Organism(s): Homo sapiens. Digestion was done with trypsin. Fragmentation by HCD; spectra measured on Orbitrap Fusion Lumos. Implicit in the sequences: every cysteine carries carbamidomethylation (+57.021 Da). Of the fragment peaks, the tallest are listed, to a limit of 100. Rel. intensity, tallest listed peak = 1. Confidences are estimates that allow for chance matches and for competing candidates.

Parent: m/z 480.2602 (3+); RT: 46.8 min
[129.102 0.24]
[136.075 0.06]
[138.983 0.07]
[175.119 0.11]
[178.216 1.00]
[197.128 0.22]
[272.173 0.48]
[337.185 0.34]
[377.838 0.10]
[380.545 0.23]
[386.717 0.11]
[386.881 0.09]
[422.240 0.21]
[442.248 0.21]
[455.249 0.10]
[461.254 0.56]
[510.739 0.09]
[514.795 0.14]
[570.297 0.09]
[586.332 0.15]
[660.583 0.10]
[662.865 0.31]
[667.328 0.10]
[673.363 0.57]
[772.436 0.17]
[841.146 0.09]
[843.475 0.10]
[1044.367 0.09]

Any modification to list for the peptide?
Yes, namely cyclisation to pyroglutamate on the N-terminus and a diglycine remnant of ubiquitin on K4.

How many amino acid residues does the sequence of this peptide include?
Peptide length = 12 residues.

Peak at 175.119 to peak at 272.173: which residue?
The separation is 97.054, consistent with proline (P) at residue mass 97.053.

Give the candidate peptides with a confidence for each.
[-17.0265]-QLEK[+114.0429]AVSGKEPR
Reliability: confident
Other possibilities: none in contention

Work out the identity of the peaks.
y6 673.363 | y2 272.173 | y6++ 337.185 | a2 197.128 | y8++ 422.240 | y7 772.436 | y5 586.332 | y1 175.119 | y7++ 386.717 | y8 843.475

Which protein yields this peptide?
26S proteasome non-ATPase regulatory subunit 3 (PSMD3, O43242), residues 81 to 92.